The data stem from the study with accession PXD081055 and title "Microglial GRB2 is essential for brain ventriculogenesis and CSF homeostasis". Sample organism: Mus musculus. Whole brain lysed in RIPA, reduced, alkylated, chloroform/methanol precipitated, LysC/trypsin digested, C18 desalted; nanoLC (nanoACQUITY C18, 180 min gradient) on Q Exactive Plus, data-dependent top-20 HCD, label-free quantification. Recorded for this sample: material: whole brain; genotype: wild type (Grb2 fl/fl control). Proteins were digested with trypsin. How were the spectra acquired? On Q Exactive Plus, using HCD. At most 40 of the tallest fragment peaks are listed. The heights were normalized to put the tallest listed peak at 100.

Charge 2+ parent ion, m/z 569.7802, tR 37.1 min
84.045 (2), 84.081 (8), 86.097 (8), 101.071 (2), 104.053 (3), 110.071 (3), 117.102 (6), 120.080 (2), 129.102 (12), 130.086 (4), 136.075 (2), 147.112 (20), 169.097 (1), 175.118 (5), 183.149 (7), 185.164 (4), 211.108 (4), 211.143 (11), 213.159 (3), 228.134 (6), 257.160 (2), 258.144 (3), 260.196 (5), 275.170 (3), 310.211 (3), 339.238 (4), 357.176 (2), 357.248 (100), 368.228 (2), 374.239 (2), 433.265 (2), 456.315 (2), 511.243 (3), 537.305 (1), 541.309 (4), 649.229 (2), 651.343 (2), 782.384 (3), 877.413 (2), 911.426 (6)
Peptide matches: {"VQEMNYVQK": "99%"}
Modified residues: none | Cleavages seen: 7 of 8 | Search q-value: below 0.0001 | Protein: Long-chain-fatty-acid--CoA ligase 4 (Acsl4, Q9QUJ7) | Location: 389-397 | Precursor neutral mass: 1137.546 Da
Assigned peaks:
ion	m/z
Imm-E-H2O	84.045
Imm-K-NH3	84.081
Imm-Q	101.071
Imm-M	104.053
y1-H2O	129.102
y1-NH3	130.086
Imm-Y	136.075
y1	147.112
b2-NH3	211.108
b2	228.134
y2-H2O	257.160
y2-NH3	258.144
y2	275.170
b3	357.176
y3	374.239
y8-H2O++	511.243
y4	537.305
y5	651.343
y6	782.384
y7	911.426